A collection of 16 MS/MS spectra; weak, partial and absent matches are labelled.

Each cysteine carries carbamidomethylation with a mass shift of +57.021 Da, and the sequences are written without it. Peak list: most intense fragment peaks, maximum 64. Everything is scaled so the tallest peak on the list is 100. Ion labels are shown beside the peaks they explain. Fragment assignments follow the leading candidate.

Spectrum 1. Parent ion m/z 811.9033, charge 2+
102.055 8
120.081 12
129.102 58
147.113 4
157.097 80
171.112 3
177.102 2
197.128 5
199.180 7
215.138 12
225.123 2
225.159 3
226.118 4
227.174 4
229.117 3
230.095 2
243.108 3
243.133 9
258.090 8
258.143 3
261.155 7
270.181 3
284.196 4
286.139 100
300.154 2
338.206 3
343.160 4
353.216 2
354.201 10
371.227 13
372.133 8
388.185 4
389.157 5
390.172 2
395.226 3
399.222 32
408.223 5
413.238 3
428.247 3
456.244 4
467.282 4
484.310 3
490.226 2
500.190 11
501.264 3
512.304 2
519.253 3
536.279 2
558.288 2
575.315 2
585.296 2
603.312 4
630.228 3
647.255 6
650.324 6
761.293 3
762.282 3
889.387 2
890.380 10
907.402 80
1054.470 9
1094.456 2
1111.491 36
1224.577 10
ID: no reliable match

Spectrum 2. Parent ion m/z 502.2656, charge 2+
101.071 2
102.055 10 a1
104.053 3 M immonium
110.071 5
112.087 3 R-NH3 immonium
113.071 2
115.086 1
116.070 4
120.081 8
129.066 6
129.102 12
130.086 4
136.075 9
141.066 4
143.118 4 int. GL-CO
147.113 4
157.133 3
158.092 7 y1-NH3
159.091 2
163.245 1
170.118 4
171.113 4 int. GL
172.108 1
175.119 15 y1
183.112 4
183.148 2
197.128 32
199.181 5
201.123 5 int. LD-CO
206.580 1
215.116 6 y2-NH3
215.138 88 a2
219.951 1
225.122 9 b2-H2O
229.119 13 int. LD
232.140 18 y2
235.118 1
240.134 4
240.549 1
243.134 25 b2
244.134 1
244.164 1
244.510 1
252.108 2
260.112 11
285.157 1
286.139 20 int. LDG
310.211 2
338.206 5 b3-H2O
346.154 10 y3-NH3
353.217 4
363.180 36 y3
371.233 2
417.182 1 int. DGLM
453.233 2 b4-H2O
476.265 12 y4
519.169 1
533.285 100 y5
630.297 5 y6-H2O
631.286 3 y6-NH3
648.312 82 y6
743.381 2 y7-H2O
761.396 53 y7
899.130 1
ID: ELLDGLMGR 99%

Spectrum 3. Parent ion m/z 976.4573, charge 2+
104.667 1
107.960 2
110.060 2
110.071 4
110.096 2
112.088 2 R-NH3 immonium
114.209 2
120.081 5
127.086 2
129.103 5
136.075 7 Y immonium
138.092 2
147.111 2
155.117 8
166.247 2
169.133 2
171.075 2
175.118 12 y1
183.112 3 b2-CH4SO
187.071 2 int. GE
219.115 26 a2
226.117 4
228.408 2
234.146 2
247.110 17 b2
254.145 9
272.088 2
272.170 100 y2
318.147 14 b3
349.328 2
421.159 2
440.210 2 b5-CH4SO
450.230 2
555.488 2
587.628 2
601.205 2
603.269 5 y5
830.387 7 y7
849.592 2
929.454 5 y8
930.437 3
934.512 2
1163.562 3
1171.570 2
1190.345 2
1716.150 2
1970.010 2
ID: M(ox)VAGENYELVNIESDPR 90%

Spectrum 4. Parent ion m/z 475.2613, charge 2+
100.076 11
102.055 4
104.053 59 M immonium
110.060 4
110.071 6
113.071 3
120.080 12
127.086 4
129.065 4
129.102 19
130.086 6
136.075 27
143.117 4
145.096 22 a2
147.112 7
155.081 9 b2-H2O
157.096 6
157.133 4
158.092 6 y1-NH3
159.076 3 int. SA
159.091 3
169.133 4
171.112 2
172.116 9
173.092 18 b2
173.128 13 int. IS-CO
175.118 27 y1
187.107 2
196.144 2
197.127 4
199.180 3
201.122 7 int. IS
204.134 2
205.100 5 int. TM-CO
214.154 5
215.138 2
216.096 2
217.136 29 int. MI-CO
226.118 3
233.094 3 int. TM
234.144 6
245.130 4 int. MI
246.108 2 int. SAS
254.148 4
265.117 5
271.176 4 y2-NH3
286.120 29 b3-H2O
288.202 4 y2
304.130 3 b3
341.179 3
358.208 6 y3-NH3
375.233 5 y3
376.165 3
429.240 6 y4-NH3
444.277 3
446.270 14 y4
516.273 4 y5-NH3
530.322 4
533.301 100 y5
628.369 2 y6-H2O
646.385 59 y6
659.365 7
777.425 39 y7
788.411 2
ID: ATMISASLR 99%

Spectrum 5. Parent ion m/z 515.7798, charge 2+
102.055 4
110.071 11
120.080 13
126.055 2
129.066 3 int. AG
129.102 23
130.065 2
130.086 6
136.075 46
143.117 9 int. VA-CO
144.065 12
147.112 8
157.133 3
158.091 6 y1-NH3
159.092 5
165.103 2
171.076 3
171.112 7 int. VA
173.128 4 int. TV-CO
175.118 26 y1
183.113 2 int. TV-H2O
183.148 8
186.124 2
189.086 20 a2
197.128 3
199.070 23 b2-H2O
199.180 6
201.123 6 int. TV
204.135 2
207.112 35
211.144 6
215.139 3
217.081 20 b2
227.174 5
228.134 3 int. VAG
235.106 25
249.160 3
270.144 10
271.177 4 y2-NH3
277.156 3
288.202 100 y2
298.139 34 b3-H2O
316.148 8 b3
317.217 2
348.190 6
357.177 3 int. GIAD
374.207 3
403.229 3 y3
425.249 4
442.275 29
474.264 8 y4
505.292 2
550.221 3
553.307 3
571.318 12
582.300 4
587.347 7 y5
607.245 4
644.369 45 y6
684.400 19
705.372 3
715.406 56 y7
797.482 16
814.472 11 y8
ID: DTVAGIADIR 99%

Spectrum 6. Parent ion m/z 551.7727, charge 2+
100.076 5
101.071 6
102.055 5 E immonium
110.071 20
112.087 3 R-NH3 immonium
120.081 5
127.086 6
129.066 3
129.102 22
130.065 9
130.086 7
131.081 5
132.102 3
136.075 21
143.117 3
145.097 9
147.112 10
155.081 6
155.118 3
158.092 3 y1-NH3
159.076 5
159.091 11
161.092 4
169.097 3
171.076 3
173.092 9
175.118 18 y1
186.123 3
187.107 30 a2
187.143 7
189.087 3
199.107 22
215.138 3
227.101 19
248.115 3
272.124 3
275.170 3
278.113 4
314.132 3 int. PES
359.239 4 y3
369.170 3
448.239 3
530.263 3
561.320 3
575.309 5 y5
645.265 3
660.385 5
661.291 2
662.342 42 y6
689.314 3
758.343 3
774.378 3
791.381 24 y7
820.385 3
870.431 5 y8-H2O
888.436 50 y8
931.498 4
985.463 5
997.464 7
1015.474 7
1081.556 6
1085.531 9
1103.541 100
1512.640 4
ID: DVPESSEIAR 95%

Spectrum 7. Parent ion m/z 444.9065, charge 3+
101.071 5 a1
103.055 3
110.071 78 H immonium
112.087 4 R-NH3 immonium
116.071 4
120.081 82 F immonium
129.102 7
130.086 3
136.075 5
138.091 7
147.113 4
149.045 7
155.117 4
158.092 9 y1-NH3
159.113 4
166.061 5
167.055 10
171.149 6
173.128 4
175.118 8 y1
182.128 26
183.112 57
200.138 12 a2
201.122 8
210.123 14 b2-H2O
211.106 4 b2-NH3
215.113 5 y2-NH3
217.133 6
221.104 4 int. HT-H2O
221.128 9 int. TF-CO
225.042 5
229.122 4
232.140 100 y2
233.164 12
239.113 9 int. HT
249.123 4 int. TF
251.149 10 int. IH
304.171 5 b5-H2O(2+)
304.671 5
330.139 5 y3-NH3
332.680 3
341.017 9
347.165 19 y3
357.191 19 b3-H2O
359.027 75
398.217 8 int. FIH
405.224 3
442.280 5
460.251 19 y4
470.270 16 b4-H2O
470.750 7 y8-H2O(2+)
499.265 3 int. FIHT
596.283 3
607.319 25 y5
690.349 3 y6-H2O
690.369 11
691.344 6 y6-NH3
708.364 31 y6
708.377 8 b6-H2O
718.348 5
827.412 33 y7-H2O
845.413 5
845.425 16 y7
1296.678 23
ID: QVFIHTFLDGR 99%

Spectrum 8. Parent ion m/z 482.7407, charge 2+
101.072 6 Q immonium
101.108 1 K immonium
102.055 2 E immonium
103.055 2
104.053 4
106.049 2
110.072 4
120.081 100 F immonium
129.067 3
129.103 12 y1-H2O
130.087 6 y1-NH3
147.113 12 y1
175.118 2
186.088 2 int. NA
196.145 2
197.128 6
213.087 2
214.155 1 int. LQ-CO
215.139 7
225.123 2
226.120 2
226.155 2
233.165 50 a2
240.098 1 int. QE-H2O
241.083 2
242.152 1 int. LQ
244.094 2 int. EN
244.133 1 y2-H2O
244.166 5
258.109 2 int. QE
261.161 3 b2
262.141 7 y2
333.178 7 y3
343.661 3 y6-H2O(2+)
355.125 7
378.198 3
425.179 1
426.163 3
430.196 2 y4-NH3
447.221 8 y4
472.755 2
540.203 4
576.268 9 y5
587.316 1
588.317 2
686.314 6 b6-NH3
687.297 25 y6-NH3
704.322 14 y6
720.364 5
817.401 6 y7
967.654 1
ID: FLQENADK 99%

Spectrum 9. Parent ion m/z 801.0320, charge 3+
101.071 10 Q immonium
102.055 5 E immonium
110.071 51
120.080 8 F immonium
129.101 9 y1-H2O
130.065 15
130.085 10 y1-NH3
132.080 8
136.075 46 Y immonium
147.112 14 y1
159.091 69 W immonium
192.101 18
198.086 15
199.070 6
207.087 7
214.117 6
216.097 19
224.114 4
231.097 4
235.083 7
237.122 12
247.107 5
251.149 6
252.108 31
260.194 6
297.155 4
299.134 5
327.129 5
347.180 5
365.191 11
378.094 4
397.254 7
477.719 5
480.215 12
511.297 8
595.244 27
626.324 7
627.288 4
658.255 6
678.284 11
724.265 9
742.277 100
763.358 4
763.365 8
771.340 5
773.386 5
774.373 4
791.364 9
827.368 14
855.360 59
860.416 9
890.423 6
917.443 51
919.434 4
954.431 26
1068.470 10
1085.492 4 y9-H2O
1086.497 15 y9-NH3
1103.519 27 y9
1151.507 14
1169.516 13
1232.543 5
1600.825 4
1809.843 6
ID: TVGMEEFYQVNDIPADCWVK 50%

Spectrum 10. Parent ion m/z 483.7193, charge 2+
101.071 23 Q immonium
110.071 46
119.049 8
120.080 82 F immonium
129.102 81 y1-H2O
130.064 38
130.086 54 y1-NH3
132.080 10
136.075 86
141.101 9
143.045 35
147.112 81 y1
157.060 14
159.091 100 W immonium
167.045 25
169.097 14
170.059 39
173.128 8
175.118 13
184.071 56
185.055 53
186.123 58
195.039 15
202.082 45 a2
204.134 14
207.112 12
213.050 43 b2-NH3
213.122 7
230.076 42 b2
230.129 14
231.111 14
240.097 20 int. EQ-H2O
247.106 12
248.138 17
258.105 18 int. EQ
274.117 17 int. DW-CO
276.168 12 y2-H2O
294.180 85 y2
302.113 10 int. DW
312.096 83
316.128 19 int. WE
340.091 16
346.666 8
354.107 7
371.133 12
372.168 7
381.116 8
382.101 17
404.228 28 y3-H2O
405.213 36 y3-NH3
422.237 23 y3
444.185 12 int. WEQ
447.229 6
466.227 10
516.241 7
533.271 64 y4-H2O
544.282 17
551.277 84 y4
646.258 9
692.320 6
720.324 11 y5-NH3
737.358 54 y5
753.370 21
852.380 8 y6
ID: NDWEQFK 98%

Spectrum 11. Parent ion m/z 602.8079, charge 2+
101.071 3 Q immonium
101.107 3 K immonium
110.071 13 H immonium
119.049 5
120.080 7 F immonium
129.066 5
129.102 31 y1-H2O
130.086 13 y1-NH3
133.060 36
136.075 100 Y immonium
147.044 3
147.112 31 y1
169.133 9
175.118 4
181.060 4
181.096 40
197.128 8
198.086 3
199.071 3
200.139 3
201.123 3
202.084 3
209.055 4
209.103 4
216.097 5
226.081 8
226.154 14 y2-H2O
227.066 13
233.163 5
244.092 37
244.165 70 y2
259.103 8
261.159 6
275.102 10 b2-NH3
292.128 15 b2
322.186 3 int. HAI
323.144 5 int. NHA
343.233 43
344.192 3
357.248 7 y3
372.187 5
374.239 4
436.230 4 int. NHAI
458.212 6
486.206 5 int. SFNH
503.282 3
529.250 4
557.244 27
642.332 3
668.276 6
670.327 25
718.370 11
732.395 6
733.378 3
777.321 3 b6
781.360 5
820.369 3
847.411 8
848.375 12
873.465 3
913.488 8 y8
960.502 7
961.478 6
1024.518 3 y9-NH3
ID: YQSFNHAIPK 75%

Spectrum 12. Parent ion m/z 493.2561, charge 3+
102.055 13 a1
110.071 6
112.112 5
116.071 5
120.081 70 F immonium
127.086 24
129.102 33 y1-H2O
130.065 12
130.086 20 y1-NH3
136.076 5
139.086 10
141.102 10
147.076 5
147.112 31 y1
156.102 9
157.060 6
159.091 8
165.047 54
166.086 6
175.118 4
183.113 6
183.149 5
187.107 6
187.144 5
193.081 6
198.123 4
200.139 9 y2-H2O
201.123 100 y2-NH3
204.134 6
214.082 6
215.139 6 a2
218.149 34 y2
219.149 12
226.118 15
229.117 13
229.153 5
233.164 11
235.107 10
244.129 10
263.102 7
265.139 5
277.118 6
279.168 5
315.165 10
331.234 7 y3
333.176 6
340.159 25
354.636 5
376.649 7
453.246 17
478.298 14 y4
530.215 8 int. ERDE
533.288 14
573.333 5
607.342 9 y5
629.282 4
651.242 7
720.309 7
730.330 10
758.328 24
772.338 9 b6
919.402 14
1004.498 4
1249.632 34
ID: EIERDEVEFIAK 95%

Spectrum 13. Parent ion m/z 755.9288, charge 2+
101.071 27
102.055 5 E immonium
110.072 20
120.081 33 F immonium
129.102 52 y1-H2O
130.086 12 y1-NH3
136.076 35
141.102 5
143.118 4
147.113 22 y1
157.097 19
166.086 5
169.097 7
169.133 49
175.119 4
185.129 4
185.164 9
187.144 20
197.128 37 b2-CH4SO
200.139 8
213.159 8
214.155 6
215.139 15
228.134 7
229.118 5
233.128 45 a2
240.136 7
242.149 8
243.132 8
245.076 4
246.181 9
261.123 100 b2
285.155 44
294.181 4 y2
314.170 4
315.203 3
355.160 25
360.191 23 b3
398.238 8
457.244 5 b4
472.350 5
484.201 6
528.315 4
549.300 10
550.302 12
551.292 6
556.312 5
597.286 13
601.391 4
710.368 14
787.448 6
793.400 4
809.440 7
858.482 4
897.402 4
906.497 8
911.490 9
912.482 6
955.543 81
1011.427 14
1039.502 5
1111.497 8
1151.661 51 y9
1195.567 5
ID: M(ox)IVPKLRFSEFK 35%

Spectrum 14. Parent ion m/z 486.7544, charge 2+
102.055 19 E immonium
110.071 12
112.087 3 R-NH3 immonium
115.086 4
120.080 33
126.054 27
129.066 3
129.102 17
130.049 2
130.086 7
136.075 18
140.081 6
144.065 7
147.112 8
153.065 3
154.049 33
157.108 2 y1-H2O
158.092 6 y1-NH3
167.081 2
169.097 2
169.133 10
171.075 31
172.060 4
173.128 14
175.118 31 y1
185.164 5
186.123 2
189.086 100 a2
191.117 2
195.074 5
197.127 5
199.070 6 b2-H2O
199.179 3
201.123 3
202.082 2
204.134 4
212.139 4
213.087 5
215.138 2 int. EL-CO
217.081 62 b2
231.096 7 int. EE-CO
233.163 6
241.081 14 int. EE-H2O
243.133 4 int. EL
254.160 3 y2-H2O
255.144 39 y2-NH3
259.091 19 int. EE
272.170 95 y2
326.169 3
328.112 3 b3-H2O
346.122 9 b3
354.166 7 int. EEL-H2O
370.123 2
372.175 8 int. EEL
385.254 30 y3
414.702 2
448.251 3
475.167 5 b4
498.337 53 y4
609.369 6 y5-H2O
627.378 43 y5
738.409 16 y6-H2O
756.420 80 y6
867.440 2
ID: SEEELIPR 98%

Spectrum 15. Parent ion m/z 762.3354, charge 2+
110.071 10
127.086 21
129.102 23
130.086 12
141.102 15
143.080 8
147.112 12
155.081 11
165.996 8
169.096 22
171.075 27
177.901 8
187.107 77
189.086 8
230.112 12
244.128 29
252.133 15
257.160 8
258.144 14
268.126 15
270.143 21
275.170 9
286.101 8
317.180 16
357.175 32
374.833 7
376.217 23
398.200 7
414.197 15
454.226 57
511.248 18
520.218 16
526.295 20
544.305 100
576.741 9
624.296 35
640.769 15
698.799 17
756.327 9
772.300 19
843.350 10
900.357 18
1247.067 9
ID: unassigned

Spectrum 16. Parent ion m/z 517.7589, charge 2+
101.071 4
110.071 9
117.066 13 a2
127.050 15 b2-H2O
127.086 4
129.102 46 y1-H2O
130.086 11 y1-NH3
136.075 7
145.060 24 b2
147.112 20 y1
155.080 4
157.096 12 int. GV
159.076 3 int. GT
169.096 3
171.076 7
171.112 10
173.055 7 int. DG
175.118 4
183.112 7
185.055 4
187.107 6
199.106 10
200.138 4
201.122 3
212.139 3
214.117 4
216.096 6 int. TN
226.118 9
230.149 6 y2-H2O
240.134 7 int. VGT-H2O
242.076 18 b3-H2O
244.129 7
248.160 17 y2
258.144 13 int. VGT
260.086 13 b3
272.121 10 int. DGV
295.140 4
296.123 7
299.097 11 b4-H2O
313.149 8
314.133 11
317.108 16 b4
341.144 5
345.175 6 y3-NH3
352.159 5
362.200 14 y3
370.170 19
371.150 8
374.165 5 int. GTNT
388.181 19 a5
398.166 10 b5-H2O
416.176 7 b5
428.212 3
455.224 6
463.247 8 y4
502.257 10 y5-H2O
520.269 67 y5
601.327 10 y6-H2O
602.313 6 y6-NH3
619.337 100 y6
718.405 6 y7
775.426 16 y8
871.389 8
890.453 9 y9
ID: GSDGVVGTNTK 99%

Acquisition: Cleaved with trypsin. Instrument | Q Exactive. The peak lists were processed by MaxQuant, which moves fragments of known charge to their 1+ m/z.